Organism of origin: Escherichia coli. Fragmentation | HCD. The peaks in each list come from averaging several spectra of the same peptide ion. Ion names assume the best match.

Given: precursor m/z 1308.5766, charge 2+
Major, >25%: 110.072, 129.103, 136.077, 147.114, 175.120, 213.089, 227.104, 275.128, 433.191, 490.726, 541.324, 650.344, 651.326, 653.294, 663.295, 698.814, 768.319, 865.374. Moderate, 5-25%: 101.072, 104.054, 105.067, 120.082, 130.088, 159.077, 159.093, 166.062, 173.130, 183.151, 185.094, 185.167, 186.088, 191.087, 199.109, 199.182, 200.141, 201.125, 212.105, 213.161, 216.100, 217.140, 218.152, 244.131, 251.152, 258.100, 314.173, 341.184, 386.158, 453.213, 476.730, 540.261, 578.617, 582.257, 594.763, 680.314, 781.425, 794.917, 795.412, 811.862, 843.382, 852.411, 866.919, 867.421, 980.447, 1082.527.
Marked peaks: imm M (104.054), imm H (110.072), imm Y (136.077), y(1) (175.120), b(2) (275.128), b(3)-H2O (386.158), y(3) (453.213), y(4) (582.257), y(5) (653.294), b(5) (680.314), y(6) (768.319), b(6) (843.382), y(7) (865.374), b(7) (980.447)
Best hit: HHEYLYHVM[Oxidation]DAPEIPDAEYDR, 95%
Chemical formula: C116H162N30O38S; Monoisotopic mass: 2615.1387 Da; Source protein: DNA ligase (ligA, P15042); Organism: Escherichia coli